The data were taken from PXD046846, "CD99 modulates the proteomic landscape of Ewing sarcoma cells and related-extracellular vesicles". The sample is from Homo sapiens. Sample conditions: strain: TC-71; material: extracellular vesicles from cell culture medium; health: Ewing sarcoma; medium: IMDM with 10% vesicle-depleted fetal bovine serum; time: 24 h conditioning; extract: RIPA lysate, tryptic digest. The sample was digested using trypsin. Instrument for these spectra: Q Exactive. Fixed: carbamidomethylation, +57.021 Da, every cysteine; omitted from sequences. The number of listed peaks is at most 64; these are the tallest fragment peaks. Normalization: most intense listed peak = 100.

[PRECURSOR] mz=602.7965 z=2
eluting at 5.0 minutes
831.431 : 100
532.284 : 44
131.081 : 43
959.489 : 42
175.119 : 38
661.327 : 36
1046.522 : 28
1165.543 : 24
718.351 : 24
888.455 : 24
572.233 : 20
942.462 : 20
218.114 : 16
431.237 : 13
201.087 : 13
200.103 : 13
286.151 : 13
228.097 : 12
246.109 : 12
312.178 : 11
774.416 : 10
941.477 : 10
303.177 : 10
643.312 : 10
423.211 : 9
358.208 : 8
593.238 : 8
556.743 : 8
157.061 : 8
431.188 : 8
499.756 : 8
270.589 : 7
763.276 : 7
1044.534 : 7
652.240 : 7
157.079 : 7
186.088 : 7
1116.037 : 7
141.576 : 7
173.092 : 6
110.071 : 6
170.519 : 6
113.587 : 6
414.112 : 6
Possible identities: no confident match
Observed mass: 1203.578 Da